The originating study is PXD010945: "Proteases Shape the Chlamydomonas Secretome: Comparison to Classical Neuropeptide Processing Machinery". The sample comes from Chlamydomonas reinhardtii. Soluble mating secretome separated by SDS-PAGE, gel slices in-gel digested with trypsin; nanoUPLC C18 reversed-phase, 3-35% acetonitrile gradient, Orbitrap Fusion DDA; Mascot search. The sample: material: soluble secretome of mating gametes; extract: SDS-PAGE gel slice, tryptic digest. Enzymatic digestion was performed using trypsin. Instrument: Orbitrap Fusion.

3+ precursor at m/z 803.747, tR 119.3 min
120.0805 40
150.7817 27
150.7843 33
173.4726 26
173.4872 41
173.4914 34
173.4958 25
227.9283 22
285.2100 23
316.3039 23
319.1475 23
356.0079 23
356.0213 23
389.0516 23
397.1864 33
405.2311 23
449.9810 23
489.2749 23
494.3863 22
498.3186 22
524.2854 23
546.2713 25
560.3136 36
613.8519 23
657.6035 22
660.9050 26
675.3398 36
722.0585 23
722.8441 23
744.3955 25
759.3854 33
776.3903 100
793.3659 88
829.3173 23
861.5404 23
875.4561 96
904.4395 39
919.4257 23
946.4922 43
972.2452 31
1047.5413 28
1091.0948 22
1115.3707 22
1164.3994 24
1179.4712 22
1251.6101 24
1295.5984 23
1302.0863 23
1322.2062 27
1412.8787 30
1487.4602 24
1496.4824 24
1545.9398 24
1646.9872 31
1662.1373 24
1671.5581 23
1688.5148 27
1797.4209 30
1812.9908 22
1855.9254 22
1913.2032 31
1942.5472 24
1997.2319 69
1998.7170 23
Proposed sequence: QEADFIVTPLFTTAVTDASGVAR (90%)
Molecular formula: C107H169N27O36
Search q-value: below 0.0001
Source protein: Alpha-2-macroglobulin domain-containing protein (CHLRE_16g677205v5, A0A2K3CVV5)
Taxon: Chlamydomonas reinhardtii
Measured neutral mass: 2408.219 Da
Fragment annotation: 489.2749: y5; 560.3136: y6; 675.3398: y7; 776.3903: y8; 875.4561: y9; 946.4922: y10; 1047.5413: y11; 904.4395: b8; 744.3955: y15-H2O++; 120.0805: immonium F